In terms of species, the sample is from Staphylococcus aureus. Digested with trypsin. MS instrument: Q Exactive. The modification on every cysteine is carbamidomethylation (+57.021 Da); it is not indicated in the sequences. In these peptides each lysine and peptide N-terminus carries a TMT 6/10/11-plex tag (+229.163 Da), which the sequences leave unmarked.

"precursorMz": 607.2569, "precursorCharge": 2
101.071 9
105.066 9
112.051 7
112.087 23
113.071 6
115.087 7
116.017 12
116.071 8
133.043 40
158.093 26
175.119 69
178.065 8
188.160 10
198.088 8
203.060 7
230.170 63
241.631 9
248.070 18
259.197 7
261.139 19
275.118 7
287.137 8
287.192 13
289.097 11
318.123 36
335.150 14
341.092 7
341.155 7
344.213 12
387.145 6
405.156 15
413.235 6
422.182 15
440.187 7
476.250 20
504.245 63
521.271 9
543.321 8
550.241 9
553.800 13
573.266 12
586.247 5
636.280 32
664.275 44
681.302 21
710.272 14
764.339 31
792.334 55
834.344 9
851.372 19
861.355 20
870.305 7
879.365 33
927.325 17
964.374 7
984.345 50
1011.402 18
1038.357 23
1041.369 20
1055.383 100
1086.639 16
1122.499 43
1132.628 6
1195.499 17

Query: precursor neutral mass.
1212.499 Da = 2 × (m/z − 1.00728).

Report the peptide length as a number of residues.
It has 8 residues.

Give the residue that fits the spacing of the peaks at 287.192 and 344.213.
The match is glycine (G): gap 57.021, residue mass 57.021.

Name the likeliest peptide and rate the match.
GGCCQSCR
Certainty: 0.99

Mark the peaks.
101.071 immonium Q; 112.087 immonium R-NH3; 133.043 immonium C(cam); 158.093 y1-NH3; 175.119 y1; 230.170 cleaved tag; 259.197 a1; 287.192 b1; 318.123 y2-NH3; 335.150 y2; 344.213 b2; 405.156 y3-NH3; 422.182 y3; 476.250 a3; 504.245 b3; 550.241 y4; 636.280 a4; 664.275 b4; 710.272 y5; 764.339 a5; 792.334 b5; 851.372 a6; 861.355 b6-H2O; 870.305 y6; 879.365 b6; 927.325 y7

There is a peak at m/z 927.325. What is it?
At m/z 927.325: y7, corresponding to the last 7 residues (GCCQSCR), charge 1+.

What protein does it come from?
U32 family peptidase (G0X02_09340, A0A6G4IW88), residues 204 to 211; number of other genes with the same peptide: 3.

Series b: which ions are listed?
b1, b2, b3, b4, b5 and b6.

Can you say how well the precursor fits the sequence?
From the calculated m/z, 607.2573, an error of -0.7 ppm follows.